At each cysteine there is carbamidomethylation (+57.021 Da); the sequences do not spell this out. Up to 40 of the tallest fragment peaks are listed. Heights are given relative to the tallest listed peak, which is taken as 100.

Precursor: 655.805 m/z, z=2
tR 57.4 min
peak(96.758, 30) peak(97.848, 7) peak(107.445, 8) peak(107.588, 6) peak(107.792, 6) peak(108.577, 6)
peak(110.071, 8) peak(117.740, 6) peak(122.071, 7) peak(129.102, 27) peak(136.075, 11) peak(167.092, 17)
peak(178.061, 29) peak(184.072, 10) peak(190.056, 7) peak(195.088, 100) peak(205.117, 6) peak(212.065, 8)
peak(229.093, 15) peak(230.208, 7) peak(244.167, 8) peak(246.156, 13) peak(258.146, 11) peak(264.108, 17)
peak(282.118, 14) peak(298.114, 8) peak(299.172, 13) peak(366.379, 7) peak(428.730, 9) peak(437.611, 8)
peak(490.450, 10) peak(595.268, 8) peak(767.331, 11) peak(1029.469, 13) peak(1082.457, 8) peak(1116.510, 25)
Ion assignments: 1029.469 [y8], 1116.510 [y9 +S], 195.088 [b2 +GH], 282.118 [b3 +S], 129.102 [y1-H2O], 258.146 [y2-NH3], 264.108 [b3-H2O], 167.092 [a2], 110.071 [imm H], 136.075 [imm Y]
Hits:
1. GHSFYANMQQK 60%

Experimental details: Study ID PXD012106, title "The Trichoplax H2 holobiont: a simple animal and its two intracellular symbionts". Species: Trichoplax sp. H2. Sample details: material: whole animals. Peptides were produced with trypsin as the protease. Fragmentation: HCD; instrument: Q Exactive.